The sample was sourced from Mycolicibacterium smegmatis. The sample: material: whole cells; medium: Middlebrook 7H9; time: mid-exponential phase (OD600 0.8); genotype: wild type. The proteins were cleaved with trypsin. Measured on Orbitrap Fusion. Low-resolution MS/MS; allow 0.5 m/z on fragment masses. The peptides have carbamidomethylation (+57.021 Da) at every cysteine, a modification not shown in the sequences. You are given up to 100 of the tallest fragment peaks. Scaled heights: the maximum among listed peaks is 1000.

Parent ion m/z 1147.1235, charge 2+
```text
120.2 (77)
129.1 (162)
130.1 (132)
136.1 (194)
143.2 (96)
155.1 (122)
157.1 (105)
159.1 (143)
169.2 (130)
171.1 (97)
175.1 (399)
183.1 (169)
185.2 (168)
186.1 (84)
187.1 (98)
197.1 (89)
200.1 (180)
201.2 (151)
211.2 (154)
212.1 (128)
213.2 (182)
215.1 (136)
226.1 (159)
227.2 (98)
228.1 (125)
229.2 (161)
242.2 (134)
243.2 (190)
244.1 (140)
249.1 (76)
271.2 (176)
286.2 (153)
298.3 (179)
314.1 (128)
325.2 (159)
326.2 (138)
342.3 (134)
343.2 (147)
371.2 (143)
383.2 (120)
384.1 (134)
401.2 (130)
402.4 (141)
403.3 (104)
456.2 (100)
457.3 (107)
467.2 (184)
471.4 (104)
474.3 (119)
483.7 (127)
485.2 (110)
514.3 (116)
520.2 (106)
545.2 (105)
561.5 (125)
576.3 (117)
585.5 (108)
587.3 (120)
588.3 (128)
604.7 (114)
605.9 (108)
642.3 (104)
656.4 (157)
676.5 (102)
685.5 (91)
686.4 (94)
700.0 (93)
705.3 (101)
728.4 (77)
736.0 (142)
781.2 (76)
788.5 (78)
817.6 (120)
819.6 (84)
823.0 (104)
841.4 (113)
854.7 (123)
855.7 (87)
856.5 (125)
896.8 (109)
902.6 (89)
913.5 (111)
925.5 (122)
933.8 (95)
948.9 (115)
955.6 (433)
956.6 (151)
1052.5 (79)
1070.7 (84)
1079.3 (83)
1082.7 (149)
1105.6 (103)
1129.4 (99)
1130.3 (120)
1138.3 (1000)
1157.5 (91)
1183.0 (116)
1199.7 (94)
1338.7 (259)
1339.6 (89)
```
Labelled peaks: 157.1 is y1-H2O | 175.1 is y1 | 215.1 is a2 | 243.2 is b2 | 271.2 is y2-NH3 | 383.2 is y3-H2O | 401.2 is y3 | 456.2 is a5 | 585.5 is y5 | 656.4 is y6 | 676.5 is b7-H2O | 736.0 is y13 2+ | 856.5 is y8 | 955.6 is y9 | 956.6 is y9 isotope | 1052.5 is y10-H2O | 1070.7 is y10 | 1082.7 is y20 2+ | 1138.3 is precursor-H2O 2+ | 1199.7 is y11 | 1338.7 is b12 | 1339.6 is b12 isotope
Interpretation: ELLAGPIERDEDVAEALALLR (0.99)
Precursor mass error: -0.0 ppm | Bond coverage: 11 of 20 | Precursor neutral mass: 2292.232 Da | Order not shown by the fragments: L3-E8, R9-D10, A14-E15, L17-A18